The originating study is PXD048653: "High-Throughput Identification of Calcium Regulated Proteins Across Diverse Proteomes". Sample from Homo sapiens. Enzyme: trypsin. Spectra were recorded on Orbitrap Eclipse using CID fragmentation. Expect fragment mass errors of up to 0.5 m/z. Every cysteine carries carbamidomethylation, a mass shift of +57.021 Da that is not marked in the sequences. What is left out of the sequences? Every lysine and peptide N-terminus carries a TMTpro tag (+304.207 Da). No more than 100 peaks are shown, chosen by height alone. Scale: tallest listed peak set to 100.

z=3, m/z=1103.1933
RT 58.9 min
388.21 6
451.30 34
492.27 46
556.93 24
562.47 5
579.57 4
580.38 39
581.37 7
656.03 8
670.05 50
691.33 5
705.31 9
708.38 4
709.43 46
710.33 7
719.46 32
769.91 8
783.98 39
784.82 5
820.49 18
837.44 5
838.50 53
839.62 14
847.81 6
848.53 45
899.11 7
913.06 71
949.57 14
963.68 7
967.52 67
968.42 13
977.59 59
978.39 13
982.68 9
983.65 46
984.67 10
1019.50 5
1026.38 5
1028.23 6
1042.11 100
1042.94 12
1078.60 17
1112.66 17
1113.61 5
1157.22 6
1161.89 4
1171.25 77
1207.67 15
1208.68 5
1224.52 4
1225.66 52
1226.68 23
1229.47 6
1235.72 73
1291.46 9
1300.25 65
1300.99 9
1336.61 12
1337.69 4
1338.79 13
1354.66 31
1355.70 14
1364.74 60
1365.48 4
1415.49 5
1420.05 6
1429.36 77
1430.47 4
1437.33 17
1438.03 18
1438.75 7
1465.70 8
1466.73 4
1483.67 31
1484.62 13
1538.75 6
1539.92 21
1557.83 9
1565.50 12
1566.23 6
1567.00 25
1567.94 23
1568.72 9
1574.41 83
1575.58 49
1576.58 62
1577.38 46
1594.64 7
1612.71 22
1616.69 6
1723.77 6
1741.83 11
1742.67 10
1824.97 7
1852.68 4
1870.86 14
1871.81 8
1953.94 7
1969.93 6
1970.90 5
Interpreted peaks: 451.30 (y1), 492.27 (b3^2), 556.93 (b4^2), 562.47 (y2-H2O), 580.38 (y2), 581.37 (y2 isotope), 670.05 (b6^2), 691.33 (y3-H2O), 709.43 (y3), 710.33 (y3 isotope), 719.46 (b7^2), 783.98 (b8^2), 820.49 (y4-H2O), 838.50 (y4), 839.62 (y4 isotope), 848.53 (b9^2), 913.06 (b10^2), 949.57 (y5-H2O), 967.52 (y5), 968.42 (y5 isotope), 977.59 (b11^2), 983.65 (b3), 984.67 (b3 isotope), 1042.11 (b12^2), 1078.60 (y6-H2O), 1112.66 (b4), 1113.61 (b4 isotope), 1171.25 (b14^2), 1207.67 (y7-H2O), 1208.68 (y7-H2O isotope), 1225.66 (y7), 1226.68 (y7 isotope), 1235.72 (b15^2), 1300.25 (b16^2), 1336.61 (y8-H2O), 1338.79 (b6), 1354.66 (y8), 1355.70 (y8 isotope), 1364.74 (b17^2), 1429.36 (b18^2), 1465.70 (y9-H2O), 1466.73 (y9-H2O isotope), 1483.67 (y9), 1484.62 (y9 isotope), 1567.00 (b8), 1567.94 (b8 isotope), 1612.71 (y10), 1723.77 (y11-H2O), 1741.83 (y11), 1742.67 (y11 isotope), 1824.97 (b10), 1870.86 (y12), 1871.81 (y12 isotope), 1953.94 (b11), 1969.93 (y13), 1970.90 (y13 isotope)
Candidate: MKDEPEVEEEEEEEEEEEK
How sure: 0.98
Competing matches: -
Modified residues: only the fixed ones | Formula: C120[13C]21H222N24[15N]6O57S | Matched intensity: 75% | Backbone bonds with an ion: 14 of 18 | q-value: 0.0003 | Protein match: Kanadaptin (SLC4A1AP, Q9BWU0) | Residues: 587-605 | Protein's organism: Homo sapiens | Measured neutral mass: 3306.558 Da